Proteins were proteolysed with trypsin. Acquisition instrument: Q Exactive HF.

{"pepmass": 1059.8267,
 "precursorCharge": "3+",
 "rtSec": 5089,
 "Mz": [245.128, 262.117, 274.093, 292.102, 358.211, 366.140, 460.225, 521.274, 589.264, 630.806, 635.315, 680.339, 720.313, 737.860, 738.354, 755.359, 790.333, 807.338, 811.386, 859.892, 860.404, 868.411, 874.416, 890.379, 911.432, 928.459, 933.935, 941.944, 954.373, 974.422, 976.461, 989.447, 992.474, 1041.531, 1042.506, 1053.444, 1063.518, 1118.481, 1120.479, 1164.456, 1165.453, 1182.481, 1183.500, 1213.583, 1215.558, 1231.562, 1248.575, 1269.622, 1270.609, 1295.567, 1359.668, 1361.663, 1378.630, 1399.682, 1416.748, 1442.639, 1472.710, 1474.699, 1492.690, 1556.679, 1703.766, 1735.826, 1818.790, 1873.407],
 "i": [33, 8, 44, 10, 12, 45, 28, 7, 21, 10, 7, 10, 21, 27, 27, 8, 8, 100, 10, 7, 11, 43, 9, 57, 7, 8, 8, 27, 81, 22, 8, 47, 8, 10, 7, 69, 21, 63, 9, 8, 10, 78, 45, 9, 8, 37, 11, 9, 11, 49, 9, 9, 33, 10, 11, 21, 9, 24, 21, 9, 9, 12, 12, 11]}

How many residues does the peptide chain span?
27 amino acid residues.

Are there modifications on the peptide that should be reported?
Yes, this peptide has oxidation on M20.

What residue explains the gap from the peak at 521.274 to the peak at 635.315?
The observed gap, 114.041, agrees with the residue mass of asparagine (N), 114.043.

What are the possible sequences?
FPLYNLGFGHNVDFNFLEVM(ox)SMENNGR
Est. probability: 99%

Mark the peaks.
[(807.338, "y7"), (954.373, "y8"), (1182.481, "y10"), (1053.444, "y9"), (1118.481, "y10-CH4SO"), (890.379, "y8-CH4SO"), (1295.567, "y11"), (989.447, "y9-CH4SO"), (868.411, "b15++"), (1231.562, "y11-CH4SO"), (245.128, "b2"), (1378.630, "y12-CH4SO"), (460.225, "y4"), (941.944, "b16++"), (737.860, "b13++"), (1474.699, "b13"), (720.313, "y6"), (589.264, "y5"), (1442.639, "y12"), (1818.790, "y15"), (358.211, "b3"), (1735.826, "b15"), (630.806, "b11++"), (1165.453, "y10-NH3"), (680.339, "b12++"), (811.386, "b14++"), (1556.679, "y13"), (1359.668, "b12"), (1703.766, "y14"), (1164.456, "y10-H2O"), (992.474, "b9-NH3"), (262.117, "FN internal"), (859.892, "b15-NH3++"), (635.315, "b5"), (521.274, "b4")]

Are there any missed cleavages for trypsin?
Missed sites: 0.

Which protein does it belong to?
Inter-alpha-trypsin inhibitor heavy chain H1 (ITIH1, P19827), residues 428 to 454.

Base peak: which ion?
The peak at m/z 807.338 is the ion y7, which here means the last 7 residues (SMENNGR), charge 1+.

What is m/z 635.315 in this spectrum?
The identity of the m/z 635.315 peak is b5: the first 5 residues (FPLYN), charge 1+.